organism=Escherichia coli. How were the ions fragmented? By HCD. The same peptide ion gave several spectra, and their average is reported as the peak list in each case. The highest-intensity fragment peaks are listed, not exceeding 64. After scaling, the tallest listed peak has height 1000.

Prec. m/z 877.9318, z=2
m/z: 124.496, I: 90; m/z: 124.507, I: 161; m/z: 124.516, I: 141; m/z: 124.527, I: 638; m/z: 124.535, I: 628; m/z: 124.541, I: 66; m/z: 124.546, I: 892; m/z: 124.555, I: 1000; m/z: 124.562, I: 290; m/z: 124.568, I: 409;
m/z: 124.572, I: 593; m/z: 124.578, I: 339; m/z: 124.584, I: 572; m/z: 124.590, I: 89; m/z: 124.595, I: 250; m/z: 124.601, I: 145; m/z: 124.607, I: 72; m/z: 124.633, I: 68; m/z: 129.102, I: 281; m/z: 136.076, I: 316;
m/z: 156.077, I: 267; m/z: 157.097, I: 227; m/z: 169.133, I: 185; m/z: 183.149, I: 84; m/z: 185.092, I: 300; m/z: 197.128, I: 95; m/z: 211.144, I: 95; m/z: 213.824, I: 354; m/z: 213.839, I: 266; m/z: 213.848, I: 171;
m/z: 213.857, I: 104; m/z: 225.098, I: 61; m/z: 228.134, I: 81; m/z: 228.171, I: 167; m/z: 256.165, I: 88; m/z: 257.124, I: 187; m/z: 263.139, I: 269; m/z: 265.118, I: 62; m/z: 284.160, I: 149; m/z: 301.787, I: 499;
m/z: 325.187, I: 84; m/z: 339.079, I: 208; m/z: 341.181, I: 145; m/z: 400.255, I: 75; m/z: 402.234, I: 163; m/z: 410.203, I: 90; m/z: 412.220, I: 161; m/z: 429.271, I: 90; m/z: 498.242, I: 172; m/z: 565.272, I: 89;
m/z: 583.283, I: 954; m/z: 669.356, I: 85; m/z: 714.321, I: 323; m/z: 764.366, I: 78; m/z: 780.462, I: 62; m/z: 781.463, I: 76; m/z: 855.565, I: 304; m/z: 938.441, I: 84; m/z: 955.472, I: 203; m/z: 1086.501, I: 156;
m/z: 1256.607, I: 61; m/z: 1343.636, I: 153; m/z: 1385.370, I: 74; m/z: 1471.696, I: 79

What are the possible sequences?
SPVGASGLMQIMPGTATH 0.99

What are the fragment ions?
583.283 y6
714.321 y7
185.092 b2
156.077 y1
157.097 a2
955.472 y9
257.124 y2
412.220 b5
1086.501 y10
1343.636 y13
284.160 b3
341.181 b4
565.272 y6-H2O
256.165 a3
669.356 b8
325.187 int. PVGA
938.441 y9-NH3
228.134 int. VGA
1471.696 y15
1256.607 y12

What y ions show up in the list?
y1, y2, y6, y7, y9, y10, y12, y13 and y15.